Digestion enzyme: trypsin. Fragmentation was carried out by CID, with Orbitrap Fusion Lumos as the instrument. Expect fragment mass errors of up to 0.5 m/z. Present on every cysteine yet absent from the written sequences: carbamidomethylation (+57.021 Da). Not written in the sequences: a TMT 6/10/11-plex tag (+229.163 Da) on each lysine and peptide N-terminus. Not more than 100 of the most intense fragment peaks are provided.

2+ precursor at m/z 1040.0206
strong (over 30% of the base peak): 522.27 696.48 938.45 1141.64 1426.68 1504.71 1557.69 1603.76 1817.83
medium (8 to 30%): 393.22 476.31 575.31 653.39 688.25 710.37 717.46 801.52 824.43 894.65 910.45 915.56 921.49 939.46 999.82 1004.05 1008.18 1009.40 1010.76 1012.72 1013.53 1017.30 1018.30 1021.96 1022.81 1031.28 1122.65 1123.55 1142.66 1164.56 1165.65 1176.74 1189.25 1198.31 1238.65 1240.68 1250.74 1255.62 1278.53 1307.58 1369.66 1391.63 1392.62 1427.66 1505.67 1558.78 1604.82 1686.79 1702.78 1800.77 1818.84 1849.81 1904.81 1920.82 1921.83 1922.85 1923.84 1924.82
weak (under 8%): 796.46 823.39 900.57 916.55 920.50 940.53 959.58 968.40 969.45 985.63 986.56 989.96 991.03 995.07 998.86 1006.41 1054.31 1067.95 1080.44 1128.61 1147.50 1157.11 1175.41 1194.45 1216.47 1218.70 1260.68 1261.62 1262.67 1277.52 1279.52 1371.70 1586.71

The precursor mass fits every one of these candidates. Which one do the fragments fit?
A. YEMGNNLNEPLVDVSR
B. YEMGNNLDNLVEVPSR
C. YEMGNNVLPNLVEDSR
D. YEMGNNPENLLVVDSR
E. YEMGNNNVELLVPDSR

Option D: YEMGNNPENLLVVDSR.

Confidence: 0.99
Matched peaks:
393.22  b1
476.31  y4
522.27  b2
575.31  y5
653.39  b3
688.25  y6
710.37  b4
796.46  a5
801.52  y7
824.43  b5
910.45  a6
915.56  y8
916.55  y8 isotope
920.50  b6-H2O
921.49  b6-NH3
938.45  b6
939.46  b6 isotope
1031.28  parent-H2O++
1123.55  y10-H2O
1141.64  y10
1142.66  y10 isotope
1147.50  b8-NH3
1164.56  b8
1165.65  b8 isotope
1238.65  y11-NH3
1255.62  y11
1260.68  b9-H2O
1261.62  b9-NH3
1278.53  b9
1279.52  b9 isotope
1369.66  y12
1391.63  b10
1392.62  b10 isotope
1426.68  y13
1427.66  y13 isotope
1504.71  b11
1505.67  b11 isotope
1557.69  y14
1558.78  y14 isotope
1586.71  b12-NH3
1603.76  b12
1604.82  b12 isotope
1686.79  y15
1702.78  b13
1800.77  b14-NH3
1817.83  b14
1818.84  b14 isotope
1904.81  b15